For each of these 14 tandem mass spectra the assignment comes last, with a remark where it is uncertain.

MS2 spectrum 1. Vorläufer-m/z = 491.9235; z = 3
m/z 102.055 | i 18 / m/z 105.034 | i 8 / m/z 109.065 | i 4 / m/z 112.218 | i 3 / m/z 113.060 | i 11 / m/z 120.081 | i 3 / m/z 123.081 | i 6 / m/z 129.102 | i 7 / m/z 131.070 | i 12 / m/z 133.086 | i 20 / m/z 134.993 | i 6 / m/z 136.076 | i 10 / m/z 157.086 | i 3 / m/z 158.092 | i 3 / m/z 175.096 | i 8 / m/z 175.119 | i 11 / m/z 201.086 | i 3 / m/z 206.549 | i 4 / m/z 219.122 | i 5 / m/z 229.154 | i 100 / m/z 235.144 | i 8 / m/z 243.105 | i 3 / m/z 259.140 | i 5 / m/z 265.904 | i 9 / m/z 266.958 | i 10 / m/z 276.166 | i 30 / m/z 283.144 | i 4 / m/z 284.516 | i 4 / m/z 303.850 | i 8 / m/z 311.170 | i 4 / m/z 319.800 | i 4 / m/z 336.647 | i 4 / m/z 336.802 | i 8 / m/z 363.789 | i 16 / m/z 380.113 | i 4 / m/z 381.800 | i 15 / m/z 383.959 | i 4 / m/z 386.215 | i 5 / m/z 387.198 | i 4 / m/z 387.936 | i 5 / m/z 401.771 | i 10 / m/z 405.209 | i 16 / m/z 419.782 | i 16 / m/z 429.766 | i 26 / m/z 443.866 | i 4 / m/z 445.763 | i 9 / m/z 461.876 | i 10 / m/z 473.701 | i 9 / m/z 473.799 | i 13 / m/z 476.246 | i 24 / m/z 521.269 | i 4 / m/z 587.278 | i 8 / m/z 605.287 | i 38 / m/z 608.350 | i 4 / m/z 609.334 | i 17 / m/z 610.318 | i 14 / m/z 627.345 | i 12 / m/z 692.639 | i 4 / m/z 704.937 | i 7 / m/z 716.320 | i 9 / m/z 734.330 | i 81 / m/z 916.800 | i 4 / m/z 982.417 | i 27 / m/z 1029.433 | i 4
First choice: QKIADAIEEAETR (0.99)
Mass error: +1.1 ppm | Protein match: ATP synthase subunit b (atpF, P27181)
Ion assignments: y(6) (734.33); y(5) (605.29); y(2) (276.17); y(4) (476.25); Imm-E (102.06); b(6)-H2O (609.33); y(3) (405.21); b(6)-NH3 (610.32); b(6) (627.35); y(1) (175.12); y(6)-H2O (716.32); y(5)-H2O (587.28); y(2)-NH3 (259.14); y(3)-H2O (387.20); b(2)-H2O++ (120.08); y(1)-NH3 (158.09)

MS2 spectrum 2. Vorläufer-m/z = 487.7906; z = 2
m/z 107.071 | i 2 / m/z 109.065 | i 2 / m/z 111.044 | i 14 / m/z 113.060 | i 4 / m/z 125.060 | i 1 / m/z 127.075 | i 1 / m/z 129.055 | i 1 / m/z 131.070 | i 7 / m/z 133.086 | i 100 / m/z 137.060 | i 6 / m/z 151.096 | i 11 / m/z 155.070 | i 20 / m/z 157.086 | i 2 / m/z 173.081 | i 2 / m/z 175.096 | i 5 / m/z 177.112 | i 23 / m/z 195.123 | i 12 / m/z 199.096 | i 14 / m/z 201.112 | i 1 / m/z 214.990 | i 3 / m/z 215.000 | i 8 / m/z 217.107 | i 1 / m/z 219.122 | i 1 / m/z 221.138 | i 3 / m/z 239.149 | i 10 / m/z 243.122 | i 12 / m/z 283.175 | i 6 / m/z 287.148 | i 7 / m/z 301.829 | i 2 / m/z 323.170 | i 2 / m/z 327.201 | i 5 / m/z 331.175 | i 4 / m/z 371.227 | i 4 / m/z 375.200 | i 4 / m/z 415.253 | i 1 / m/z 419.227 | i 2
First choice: no confident match

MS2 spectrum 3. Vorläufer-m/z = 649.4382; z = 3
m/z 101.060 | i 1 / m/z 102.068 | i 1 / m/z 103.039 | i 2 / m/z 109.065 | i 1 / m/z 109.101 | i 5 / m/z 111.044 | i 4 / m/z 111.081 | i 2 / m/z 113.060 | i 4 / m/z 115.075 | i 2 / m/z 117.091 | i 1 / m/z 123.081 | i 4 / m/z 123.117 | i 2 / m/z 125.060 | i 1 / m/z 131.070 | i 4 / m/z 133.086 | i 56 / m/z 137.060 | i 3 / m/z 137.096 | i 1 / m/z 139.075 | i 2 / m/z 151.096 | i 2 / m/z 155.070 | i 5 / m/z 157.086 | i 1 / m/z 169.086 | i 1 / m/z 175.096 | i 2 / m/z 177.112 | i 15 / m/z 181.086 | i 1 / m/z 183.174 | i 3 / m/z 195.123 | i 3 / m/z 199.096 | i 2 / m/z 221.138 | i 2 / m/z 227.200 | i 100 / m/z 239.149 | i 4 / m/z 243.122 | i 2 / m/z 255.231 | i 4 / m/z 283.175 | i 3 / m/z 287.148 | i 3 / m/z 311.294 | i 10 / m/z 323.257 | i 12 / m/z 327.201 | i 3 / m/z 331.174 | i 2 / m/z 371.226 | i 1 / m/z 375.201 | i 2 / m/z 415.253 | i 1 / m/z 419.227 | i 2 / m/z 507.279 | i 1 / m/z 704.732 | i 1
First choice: unassigned

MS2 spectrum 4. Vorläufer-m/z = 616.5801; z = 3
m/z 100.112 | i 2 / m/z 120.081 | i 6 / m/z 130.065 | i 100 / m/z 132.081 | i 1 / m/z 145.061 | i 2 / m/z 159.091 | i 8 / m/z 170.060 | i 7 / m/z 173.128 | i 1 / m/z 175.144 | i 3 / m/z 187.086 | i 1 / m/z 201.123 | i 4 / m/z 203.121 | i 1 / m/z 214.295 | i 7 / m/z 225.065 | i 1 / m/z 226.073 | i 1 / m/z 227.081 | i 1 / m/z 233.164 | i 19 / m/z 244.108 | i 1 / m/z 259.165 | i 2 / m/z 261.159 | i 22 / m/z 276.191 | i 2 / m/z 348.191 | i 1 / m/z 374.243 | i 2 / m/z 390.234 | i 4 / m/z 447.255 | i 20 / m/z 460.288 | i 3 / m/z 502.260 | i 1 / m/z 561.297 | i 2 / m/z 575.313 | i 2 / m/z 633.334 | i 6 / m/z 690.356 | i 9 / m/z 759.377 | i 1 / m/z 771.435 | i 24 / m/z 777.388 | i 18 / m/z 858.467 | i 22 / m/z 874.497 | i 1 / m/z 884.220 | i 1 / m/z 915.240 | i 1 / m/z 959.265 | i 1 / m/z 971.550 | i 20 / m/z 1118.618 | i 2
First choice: none found

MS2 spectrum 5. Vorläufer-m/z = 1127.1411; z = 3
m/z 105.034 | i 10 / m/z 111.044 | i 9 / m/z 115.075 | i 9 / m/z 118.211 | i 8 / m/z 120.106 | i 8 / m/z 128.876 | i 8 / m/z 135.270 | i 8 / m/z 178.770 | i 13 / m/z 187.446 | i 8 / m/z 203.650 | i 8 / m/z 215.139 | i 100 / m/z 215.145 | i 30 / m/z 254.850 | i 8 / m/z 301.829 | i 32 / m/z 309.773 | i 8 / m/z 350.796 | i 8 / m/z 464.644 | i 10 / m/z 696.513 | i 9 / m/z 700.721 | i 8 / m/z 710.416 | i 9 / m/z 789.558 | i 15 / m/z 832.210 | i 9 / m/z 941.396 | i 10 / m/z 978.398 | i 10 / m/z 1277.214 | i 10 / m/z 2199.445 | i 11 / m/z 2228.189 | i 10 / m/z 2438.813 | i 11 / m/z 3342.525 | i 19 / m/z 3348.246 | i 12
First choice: unknown

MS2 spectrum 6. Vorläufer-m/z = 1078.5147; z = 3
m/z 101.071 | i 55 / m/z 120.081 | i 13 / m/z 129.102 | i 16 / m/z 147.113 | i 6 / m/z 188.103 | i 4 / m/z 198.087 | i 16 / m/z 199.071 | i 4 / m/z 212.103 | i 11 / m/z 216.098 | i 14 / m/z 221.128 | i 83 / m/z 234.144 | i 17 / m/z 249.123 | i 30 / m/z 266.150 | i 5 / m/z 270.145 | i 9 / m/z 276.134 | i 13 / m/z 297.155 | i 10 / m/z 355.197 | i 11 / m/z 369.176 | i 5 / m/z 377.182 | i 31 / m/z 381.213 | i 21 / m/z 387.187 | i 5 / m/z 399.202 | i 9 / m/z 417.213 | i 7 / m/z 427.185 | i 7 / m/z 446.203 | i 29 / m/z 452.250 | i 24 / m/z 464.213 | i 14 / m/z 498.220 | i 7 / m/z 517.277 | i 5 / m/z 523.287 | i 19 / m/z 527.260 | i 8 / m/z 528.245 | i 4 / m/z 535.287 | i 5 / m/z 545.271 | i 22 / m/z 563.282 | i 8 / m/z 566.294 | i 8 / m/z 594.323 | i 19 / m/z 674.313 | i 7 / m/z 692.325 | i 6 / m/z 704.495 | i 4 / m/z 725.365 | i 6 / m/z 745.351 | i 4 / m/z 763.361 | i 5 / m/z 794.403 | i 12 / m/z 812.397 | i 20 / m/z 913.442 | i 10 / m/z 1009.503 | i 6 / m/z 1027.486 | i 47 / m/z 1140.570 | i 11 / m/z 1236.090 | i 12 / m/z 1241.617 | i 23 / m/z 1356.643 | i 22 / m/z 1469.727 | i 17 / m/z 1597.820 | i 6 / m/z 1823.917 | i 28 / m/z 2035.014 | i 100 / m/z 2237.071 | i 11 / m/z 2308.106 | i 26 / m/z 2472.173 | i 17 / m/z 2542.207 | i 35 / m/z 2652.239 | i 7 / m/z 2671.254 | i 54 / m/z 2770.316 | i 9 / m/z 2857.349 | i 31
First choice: TFQSVEAYASDPNPEKLDTINTSMAAAFSK (0.99)
Mass error: -0.4 ppm | Protein match: Small ribosomal subunit protein bS20 (rpsT, P73336)
Ion assignments: y(19) (2035.01); a(2) (221.13); Imm-Q (101.07); y(25) (2671.25); y(10) (1027.49); y(24) (2542.21); b(3) (377.18); y(27) (2857.35); b(2) (249.12); b(4)-H2O (446.20); y(17) (1823.92); y(22) (2308.11); y(4) (452.25); y(12) (1241.62); b(5)-H2O (545.27); y(13) (1356.64); y(3) (381.21); y(8) (812.40); y(6) (594.32); y(5) (523.29); y(2) (234.14); y(14) (1469.73); y(1)-H2O (129.10); int QS-H2O (198.09); int QS (216.10); b(4) (464.21); Imm-F (120.08); int FQ (276.13); y(23)++ (1236.09); int PEK (355.20); y(11) (1140.57); y(21) (2237.07); int PN (212.10); y(9) (913.44); y(26) (2770.32); int PNPEK (566.29); b(5) (563.28); b(6)-H2O (674.31); y(7) (725.37); y(1) (147.11); b(6) (692.33); y(15) (1597.82); y(19)-NH3++ (1009.50); a(5) (535.29); b(7) (763.36); int SVEA (387.19); int QS-CO (188.10); b(7)-H2O (745.35)

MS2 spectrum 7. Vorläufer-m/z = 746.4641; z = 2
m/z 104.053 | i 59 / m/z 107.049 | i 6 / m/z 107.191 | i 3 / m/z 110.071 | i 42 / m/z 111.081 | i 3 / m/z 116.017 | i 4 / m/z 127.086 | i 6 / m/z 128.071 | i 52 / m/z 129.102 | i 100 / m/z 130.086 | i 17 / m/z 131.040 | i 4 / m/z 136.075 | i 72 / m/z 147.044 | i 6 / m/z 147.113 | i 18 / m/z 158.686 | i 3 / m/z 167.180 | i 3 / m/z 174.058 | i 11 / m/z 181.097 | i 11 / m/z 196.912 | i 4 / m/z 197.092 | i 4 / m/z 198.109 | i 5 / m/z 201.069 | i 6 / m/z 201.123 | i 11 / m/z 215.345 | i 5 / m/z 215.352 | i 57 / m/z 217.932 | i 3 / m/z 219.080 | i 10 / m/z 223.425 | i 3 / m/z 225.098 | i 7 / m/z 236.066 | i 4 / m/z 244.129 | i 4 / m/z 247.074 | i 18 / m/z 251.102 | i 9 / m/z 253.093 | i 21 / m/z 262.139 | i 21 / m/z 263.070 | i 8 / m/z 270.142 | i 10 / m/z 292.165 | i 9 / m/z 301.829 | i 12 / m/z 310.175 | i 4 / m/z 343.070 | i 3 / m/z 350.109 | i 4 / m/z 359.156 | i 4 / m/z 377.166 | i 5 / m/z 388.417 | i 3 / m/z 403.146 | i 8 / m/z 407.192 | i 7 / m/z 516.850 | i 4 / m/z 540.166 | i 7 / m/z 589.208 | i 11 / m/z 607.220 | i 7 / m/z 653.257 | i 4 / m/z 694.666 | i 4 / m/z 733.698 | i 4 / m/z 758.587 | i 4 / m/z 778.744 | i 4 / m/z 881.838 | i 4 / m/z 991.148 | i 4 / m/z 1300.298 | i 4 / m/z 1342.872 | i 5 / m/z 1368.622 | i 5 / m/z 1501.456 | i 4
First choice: no peptide assigned

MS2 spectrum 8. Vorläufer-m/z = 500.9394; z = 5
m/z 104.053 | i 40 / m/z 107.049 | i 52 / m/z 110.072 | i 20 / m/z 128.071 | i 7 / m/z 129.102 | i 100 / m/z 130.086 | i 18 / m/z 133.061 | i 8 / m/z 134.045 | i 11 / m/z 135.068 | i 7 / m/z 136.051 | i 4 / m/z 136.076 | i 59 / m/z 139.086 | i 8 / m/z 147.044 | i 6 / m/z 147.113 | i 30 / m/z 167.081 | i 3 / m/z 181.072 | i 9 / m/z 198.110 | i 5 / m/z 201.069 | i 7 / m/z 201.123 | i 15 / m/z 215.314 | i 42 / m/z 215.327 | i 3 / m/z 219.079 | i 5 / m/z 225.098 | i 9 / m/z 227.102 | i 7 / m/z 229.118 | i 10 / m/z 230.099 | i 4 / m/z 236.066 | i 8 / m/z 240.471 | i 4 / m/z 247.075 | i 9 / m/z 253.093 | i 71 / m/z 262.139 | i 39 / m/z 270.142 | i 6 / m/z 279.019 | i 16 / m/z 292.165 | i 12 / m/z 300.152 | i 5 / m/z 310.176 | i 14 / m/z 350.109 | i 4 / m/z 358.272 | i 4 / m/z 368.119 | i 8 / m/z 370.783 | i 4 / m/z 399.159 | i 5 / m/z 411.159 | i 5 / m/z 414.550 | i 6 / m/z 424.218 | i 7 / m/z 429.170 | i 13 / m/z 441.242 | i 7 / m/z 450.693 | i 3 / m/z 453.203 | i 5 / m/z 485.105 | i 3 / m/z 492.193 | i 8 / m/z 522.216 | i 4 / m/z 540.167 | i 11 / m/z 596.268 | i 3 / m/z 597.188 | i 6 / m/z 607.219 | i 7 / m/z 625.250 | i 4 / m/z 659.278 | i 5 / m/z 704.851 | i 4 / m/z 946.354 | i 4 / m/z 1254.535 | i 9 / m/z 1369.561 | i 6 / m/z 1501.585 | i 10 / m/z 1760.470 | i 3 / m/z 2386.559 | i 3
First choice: no confident match

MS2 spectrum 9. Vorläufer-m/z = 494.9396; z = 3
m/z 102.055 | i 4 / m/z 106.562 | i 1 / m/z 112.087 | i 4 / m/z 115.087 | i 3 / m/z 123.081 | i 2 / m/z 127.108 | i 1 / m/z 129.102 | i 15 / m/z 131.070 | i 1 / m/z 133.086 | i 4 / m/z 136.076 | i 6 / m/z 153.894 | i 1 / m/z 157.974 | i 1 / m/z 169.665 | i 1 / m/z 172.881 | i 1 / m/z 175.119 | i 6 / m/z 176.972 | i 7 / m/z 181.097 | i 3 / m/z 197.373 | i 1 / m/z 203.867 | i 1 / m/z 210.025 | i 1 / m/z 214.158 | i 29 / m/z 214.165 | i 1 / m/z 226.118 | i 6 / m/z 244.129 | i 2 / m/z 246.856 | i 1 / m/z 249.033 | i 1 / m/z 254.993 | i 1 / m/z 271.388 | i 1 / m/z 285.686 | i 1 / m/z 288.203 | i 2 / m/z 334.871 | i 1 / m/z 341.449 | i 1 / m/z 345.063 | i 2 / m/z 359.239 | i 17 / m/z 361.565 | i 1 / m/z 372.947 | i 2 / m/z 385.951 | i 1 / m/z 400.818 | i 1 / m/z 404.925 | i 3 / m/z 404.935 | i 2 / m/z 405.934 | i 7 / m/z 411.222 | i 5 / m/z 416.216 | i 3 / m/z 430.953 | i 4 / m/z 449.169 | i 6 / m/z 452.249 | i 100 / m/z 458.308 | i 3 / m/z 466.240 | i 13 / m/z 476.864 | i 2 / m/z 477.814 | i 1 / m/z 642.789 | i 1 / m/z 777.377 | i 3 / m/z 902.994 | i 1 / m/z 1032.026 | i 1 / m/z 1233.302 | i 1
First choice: not identified

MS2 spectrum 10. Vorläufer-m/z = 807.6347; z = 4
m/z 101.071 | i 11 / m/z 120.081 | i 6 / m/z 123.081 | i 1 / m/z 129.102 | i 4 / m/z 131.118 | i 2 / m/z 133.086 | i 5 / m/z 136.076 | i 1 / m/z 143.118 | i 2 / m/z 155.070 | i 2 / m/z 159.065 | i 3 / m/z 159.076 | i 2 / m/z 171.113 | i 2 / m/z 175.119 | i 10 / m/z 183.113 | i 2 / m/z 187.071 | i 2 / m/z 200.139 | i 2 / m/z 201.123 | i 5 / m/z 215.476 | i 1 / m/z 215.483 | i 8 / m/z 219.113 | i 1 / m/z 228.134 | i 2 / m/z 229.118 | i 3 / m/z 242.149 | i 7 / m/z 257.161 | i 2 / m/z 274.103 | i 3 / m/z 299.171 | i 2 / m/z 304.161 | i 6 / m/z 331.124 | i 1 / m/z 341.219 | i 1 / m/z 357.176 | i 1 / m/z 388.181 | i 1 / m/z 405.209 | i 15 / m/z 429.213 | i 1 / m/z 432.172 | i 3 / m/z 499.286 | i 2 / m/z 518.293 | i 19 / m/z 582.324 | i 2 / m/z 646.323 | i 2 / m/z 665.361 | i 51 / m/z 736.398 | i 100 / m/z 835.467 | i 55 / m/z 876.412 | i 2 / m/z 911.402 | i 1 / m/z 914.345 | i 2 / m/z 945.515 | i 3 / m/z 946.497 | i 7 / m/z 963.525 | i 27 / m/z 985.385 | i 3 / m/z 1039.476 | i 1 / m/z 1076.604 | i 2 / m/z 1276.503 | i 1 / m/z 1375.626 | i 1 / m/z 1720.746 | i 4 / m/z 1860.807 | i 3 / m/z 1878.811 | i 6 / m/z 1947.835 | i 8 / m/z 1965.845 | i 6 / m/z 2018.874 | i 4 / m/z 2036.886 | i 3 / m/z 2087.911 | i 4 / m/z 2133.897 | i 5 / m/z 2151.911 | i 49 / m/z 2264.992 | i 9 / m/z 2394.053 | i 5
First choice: KQELM[Oxidation]TEYQAHETDTGSADLQVAFLTER (0.99)
Mass error: +0.3 ppm | Protein match: Small ribosomal subunit protein uS15 (rpsO, P72866)
Ion assignments: y(6) (736.40); y(7) (835.47); y(5) (665.36); b(19) (2151.91); y(8) (963.53); y(4) (518.29); y(3) (405.21); Imm-Q (101.07); y(1) (175.12); b(20) (2264.99); b(17)-H2O (1947.84); y(8)-NH3 (946.50); int LQ (242.15); b(2)-H2O++ (120.08); y(2) (304.16); b(17) (1965.85); b(16) (1878.81); b(19)-H2O (2133.90); int DL-CO (201.12); b(18)-H2O (2018.87); b(14) (1720.75); b(19)-CH4SO (2087.91); int DL (229.12); b(18) (2036.89); int DTG (274.10); y(8)-H2O (945.52); b(16)-H2O (1860.81); b(7) (876.41); int QV (228.13); int TG (159.08); int QV-CO (200.14); int VA (171.11); int QVA (299.17); int VA-CO (143.12); b(2) (257.16); b(5) (646.32); int AD (187.07); b(4) (499.29); y(9) (1076.60); b(5)-CH4SO (582.32); y(3)-NH3 (388.18); b(15)++ (911.40); b(8) (1039.48); int DLQ (357.18); b(11) (1375.63); Imm-Y (136.08); int GSAD (331.12); int LQV (341.22); int AF (219.11)

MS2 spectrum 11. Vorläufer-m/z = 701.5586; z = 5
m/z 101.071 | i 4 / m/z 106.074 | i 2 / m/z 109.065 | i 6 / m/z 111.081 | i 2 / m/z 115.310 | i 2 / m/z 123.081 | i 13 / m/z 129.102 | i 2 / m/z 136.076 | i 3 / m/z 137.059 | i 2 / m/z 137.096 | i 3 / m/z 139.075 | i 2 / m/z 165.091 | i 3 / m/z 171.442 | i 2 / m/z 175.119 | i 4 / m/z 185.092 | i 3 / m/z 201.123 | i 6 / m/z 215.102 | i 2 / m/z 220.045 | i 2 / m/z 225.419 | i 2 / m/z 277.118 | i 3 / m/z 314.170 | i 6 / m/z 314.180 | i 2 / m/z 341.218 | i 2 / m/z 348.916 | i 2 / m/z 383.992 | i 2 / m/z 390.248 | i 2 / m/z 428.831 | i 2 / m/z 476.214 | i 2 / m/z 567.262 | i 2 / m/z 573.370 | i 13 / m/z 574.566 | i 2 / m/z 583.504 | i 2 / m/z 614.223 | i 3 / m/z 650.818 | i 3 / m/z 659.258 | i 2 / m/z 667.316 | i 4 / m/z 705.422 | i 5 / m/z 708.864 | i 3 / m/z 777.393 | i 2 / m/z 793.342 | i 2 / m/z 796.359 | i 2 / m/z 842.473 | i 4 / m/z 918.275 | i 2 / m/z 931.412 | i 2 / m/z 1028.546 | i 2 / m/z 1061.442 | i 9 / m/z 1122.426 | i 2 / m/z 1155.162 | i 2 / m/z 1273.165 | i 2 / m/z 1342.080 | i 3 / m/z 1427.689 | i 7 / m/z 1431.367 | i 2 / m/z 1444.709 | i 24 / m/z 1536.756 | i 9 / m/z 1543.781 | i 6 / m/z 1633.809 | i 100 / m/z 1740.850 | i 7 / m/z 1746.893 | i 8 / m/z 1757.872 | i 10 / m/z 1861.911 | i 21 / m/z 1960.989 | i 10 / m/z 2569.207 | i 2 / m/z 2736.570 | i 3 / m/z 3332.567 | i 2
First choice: QLVC[Carbamidomethyl]HGHITVNGQVVDIPSYQC[Carbamidomethyl]RPGDIVSVR (0.90)
Mass error: +0.1 ppm | Protein match: Small ribosomal subunit protein uS4 (rpsD, P48939)
Ion assignments: y(14) (1633.81); b(13) (1444.71); y(16) (1861.91); y(5) (573.37); y(17) (1960.99); b(16) (1757.87); y(13) (1536.76); y(15) (1746.89); b(13)-NH3 (1427.69); b(16)-NH3 (1740.85); int TV (201.12); b(14) (1543.78); int VVD (314.17); y(1) (175.12); y(8) (842.47); a(1) (101.07); int PS (185.09); Imm-Y (136.08); int VD (215.10); b(3) (341.22); int PSYQ (476.21)

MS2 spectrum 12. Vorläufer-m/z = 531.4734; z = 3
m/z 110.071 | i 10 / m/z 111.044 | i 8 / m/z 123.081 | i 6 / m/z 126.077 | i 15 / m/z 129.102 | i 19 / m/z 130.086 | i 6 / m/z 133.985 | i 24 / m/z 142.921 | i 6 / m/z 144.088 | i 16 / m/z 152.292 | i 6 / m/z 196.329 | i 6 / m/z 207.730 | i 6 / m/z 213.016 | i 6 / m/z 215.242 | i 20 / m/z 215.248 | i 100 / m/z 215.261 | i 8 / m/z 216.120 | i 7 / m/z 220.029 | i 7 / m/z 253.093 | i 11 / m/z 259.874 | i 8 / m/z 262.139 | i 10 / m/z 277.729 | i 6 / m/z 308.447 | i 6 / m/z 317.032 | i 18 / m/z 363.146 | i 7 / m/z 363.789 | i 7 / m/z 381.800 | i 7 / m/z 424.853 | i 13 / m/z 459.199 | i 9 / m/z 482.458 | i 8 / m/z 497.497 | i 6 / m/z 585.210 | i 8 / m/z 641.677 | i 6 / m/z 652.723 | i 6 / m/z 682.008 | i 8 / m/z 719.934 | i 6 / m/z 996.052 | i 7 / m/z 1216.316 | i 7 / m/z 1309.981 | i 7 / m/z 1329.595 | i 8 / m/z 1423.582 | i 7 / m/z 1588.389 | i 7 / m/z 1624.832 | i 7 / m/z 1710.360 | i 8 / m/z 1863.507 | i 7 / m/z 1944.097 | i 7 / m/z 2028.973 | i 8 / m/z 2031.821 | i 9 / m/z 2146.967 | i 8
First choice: unassigned

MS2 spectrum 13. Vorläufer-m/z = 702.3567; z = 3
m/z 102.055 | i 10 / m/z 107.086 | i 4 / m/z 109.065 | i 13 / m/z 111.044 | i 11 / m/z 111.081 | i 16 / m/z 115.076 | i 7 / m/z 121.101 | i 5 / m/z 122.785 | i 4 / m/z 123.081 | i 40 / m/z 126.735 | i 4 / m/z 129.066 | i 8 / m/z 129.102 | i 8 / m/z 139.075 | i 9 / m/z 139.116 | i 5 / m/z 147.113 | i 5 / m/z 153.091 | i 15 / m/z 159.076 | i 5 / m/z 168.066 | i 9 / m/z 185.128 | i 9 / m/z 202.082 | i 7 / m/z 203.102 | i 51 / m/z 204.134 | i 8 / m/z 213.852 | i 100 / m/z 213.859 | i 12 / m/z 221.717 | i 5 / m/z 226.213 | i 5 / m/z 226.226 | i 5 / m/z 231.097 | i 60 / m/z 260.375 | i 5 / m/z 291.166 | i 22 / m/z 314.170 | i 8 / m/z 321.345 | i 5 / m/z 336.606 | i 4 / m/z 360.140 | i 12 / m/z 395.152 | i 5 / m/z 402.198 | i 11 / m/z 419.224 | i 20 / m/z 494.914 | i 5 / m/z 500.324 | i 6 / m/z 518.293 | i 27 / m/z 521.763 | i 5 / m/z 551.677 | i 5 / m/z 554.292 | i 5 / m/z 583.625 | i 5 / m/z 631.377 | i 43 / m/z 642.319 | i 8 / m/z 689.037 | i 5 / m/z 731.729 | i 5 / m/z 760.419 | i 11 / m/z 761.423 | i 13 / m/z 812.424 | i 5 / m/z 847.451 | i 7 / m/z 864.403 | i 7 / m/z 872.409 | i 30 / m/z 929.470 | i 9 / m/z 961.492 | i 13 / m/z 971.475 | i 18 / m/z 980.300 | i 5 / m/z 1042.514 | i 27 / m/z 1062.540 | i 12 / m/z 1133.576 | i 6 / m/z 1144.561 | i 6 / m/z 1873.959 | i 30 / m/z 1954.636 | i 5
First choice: unassigned

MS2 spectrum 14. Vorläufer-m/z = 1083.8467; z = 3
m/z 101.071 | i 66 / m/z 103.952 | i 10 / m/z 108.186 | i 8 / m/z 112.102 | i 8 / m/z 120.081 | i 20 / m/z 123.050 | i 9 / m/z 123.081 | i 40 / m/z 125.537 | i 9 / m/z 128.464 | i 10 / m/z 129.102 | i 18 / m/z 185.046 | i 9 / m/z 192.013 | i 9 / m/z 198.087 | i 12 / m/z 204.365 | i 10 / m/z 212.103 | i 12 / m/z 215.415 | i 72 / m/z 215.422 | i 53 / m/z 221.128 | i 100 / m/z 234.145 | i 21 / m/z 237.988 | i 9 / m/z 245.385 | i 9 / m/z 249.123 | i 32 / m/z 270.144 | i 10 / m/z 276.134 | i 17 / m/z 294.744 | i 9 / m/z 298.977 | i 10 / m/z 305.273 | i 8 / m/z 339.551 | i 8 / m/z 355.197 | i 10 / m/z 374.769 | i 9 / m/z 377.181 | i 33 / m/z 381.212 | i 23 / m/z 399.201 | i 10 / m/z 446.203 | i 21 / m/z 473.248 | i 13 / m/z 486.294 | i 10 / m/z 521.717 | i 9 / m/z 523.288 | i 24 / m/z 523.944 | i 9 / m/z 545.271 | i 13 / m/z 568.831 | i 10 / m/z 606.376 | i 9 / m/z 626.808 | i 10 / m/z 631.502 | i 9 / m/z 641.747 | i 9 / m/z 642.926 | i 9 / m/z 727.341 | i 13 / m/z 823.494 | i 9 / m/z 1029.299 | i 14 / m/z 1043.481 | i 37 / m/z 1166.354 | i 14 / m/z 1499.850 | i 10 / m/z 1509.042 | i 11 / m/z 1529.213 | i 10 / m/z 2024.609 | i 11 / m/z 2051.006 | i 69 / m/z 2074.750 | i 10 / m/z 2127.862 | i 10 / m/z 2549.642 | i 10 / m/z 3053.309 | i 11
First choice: TFQSVEAYASDPNPEKLDTINTSM[Oxidation]AAAFSK (0.60)
Ion assignments: a(2) (221.13); y(19) (2051.01); Imm-Q (101.07); y(10) (1043.48); b(3) (377.18); b(2) (249.12); y(5) (523.29); y(3) (381.21); y(2) (234.15); b(4)-H2O (446.20); Imm-F (120.08); y(1)-H2O (129.10); b(5)-H2O (545.27); int PEK (355.20)

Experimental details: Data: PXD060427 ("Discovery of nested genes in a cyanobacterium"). This sample is of Synechocystis sp. PCC 6803 origin. Digestion enzyme: trypsin. The mass spectrometer used for acquisition was Q Exactive HF. These are deconvoluted peaks, so an ion of higher charge, the precursor included, can appear at its 1+ m/z.